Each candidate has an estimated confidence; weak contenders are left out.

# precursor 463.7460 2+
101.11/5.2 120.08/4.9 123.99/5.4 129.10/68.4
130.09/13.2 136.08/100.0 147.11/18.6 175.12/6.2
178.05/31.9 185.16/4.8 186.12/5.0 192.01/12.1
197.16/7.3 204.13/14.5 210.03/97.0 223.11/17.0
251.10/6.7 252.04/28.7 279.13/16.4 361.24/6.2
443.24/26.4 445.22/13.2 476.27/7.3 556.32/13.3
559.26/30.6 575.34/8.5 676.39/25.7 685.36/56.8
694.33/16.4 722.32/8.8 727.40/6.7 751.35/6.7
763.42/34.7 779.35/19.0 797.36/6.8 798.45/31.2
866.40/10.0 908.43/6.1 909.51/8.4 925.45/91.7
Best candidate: YSTVDTLK
P(correct): 99%
Competing matches: none found
Molecular formula: C41H67N9O15
Monoisotopic mass: 925.4757 Da
Precursor error: +1.9 ppm
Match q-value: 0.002
Residues whose order the peaks leave open: T6-L7
Annotation:
101.11/5.2[Imm-K] 120.08/4.9[?] 123.99/5.4[?] 129.10/68.4[y1-H2O]
130.09/13.2[y1-NH3] 136.08/100.0[Imm-Y] 147.11/18.6[y1] 175.12/6.2[?]
178.05/31.9[?] 185.16/4.8[?] 186.12/5.0[?] 192.01/12.1[?]
197.16/7.3[?] 204.13/14.5[?] 210.03/97.0[?] 223.11/17.0[a2]
251.10/6.7[b2] 252.04/28.7[?] 279.13/16.4[?] 361.24/6.2[y3]
443.24/26.4[?] 445.22/13.2[?] 476.27/7.3[y4] 556.32/13.3[?]
559.26/30.6[?] 575.34/8.5[y5] 676.39/25.7[y6] 685.36/56.8[?]
694.33/16.4[?] 722.32/8.8[?] 727.40/6.7[?] 751.35/6.7[?]
763.42/34.7[y7] 779.35/19.0[?] 797.36/6.8[?] 798.45/31.2[?]
866.40/10.0[?] 908.43/6.1[?] 909.51/8.4[?] 925.45/91.7[?]

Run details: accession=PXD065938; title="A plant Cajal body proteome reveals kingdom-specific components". Species: Nicotiana benthamiana. Sample conditions: material: leaf nuclear fractions and isolated Cajal bodies; extract: fluorescence-activated sorted nuclei and particles, crosslink reversed; method: label-free, Orbitrap Exploris 480, top20 HCD; pooled peak list. Cleaved with trypsin. Peaks come from MaxQuant's processed lists, in which most multiply charged fragments are given as 1+.